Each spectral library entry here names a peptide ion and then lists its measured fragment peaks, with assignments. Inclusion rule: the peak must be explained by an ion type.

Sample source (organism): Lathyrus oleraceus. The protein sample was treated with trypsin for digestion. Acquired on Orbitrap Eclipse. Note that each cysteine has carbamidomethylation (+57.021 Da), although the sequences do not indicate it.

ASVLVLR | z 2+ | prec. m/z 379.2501
72.081 349 imm V, 86.096 366 imm L/I, 131.081 170 a2, 141.066 39 b2-H2O, 158.092 66 y1-NH3, 159.076 101 b2, 159.113 218 int(SV-CO), 175.119 411 y1, 185.165 239 int(VL-CO), 187.108 43 int(SV),
213.160 157 int(VL), 240.135 167 b3-H2O, 271.177 183 y2-NH3, 288.204 177 y2, 370.245 56 parent-H2O++, 387.272 546 y3, 483.329 31 y4-NH3, 500.356 1000 y4, 599.424 374 y5, 668.444 30 y6-H2O,
686.455 162 y6
P(correct): 99%

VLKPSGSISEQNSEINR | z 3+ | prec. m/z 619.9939
175.119 152 y1, 185.165 251 a2, 189.087 100 int(SE-CO), 217.082 147 int(SE), 289.162 248 y2, 329.146 108 int(PSGS), 402.247 358 y3, 421.710 143 y7-H2O++, 442.230 113 int(PSGSI), 531.288 295 y4,
618.321 758 y5, 651.382 116 b7-H2O, 669.393 361 b7, 715.338 234 y6-NH3, 732.363 1000 y6, 759.365 117 y14++, 782.477 236 b8, 823.409 178 y15++, 842.411 96 y7-H2O, 843.401 545 y7-NH3,
851.498 97 b9-H2O, 860.422 570 y7, 869.507 146 b9, 971.452 94 y8-H2O, 972.439 138 y8-NH3, 989.462 260 y8, 998.548 147 b10, 1059.470 187 y9-NH3, 1076.493 344 y9
P(correct): 99%

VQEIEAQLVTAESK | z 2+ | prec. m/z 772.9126
147.113 105 y1, 211.107 345 b2-NH3, 228.134 876 b2, 234.145 187 y2, 258.109 189 int(QE), 340.150 90 b3-NH3, 357.177 942 b3, 363.187 94 y3, 434.225 170 y4, 470.262 83 b4,
535.273 587 y5, 634.342 384 y6, 714.373 276 y13-H2O++, 747.425 354 y7, 858.456 88 y8-NH3, 875.484 341 y8, 911.484 81 b8, 946.520 721 y9, 1057.549 88 y10-H2O, 1075.563 1000 y10,
1188.647 591 y11, 1299.677 140 y12-H2O, 1317.691 918 y12
P(correct): 99%